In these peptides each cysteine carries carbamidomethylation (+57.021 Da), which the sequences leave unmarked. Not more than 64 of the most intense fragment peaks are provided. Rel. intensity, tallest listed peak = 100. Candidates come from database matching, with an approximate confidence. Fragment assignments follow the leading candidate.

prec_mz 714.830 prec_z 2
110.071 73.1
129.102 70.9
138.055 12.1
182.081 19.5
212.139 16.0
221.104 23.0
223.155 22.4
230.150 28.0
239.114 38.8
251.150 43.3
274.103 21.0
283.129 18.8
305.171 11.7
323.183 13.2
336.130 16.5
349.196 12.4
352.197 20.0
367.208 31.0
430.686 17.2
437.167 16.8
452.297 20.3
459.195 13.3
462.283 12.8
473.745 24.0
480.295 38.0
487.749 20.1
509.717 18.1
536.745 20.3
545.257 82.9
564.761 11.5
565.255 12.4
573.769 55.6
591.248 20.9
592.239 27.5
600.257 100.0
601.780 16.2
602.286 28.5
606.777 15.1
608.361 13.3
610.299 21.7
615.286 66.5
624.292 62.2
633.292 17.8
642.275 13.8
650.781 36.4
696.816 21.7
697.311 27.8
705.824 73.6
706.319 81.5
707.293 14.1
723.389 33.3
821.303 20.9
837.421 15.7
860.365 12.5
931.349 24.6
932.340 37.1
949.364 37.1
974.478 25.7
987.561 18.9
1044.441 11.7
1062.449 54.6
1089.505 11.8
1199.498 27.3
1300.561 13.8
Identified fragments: {"H immonium": 110.07, "y1": 182.08, "b2-H2O": 212.14, "int(TH-H2O)": 221.10, "int(HI-CO)": 223.16, "b2": 230.15, "int(TH)": 239.11, "int(HI)": 251.15, "int(DGT)": 274.10, "y2": 283.13, "b3-H2O": 349.20, "int(THI)": 352.20, "b3": 367.21, "y4-H2O": 437.17, "a4": 452.30, "b4-H2O": 462.28, "b4": 480.30, "b8 2+": 487.75, "b9-NH3 2+": 536.75, "b9 2+": 545.26, "b10-H2O 2+": 564.76, "b10-NH3 2+": 565.26, "b10 2+": 573.77, "y10-H2O 2+": 591.25, "y5": 592.24, "y10 2+": 600.26, "b11-H2O 2+": 615.29, "b11 2+": 624.29, "y11-NH3 2+": 642.28, "y11 2+": 650.78, "precursor-H2O 2+": 705.82, "precursor-NH3 2+": 706.32, "y7": 821.30, "b7": 837.42, "y8-H2O": 931.35, "y8-NH3": 932.34, "y8": 949.36, "b8": 974.48, "y9-H2O": 1044.44, "y9": 1062.45, "b9": 1089.51, "y10": 1199.50, "y11": 1300.56}
Shortlist:
- KTHIQDNHDGTY [99%]
PTMs: none
Molecular formula: C60H89N19O22
Calculated mass: 1427.6430 Da
Bonds covered: 10 of 11
From protein: Filamin-A (FLNA, P21333)
Protein positions: 1593-1604
Species: Homo sapiens
Measured neutral mass: 1427.645 Da

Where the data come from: The biological source of the sample is Homo sapiens. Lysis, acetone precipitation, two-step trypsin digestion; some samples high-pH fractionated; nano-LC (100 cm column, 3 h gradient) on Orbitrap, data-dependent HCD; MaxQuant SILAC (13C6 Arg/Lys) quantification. Recorded for this sample: strain: HCA2-hTert; material: primary fibroblasts; genotype: ATG5 knockout; treatment: heavy SILAC labeling (13C6 Arg, 13C6 Lys); time: 4 days of labeling; medium: SILAC MEM with 15% dialyzed FBS; setting: confluent quiescent culture; fraction: 2. Fragmentation = HCD.